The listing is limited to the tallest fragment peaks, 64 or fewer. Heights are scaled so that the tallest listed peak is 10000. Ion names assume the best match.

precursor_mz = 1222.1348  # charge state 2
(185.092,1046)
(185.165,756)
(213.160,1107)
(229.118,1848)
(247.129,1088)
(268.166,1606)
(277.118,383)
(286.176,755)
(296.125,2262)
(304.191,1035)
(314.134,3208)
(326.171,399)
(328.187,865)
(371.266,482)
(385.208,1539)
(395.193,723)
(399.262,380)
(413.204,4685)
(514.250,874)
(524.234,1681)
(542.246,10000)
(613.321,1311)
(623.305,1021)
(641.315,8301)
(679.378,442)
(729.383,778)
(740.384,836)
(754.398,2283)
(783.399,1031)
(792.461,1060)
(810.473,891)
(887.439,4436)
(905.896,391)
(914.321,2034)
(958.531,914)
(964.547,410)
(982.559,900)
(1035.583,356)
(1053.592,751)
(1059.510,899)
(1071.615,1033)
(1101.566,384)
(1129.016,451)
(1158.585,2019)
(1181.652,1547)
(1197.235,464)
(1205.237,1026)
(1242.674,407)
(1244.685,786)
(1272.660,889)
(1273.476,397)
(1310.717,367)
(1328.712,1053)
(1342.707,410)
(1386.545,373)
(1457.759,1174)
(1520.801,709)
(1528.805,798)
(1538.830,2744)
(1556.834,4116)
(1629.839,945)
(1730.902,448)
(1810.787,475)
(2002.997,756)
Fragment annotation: 229.118 y2-H2O, 247.129 y2, 268.166 b3-H2O, 286.176 b3, 296.125 internal PSE-H2O, 314.134 internal PSE, 326.171 internal EVP, 328.187 y3-H2O, 371.266 a4, 399.262 b4, 413.204 internal EVPS, 542.246 internal PSEVE, 641.315 internal PSEVEV, 792.461 b9-H2O, 810.473 b9, 887.439 y8, 964.547 b11-H2O, 982.559 b11, 1035.583 b12-H2O, 1053.592 b12, 1181.652 b13, 1310.717 b14-H2O, 1328.712 b14, 1457.759 b15, 1538.830 b16-H2O, 1556.834 b16
Call: LTAIGPGTVTAAQFEVPSEVEVID
Confidence in the match: 0.90
Monoisotopic mass: 2442.2530 Da
Error: +0.8 ppm
Bonds covered: 10 of 23
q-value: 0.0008
From protein: DNA-directed RNA polymerase subunit alpha (rpoA, P73297)
Measured neutral mass: 2442.255 Da
Termini: one end was not made by the enzyme
Order not fixed by the main ion series: L1-A3, G5-V9, T10-A11, P17-V22, I23-D24

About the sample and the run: The origin of the sample is Synechocystis sp. PCC 6803 substr. GT-I. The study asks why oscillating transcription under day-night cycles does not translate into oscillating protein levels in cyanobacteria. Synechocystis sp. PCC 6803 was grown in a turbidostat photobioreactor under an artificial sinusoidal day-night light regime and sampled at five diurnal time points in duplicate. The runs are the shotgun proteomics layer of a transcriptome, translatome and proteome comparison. Sample details: strain: PCC 6803 substrain GT-I; material: cells; medium: BG-11; setting: turbidostat photobioreactor, artificial day-night light regime, 7% CO2. Digest: trypsin. The measurements used Q Exactive HF as the mass spectrometer and HCD for fragmentation.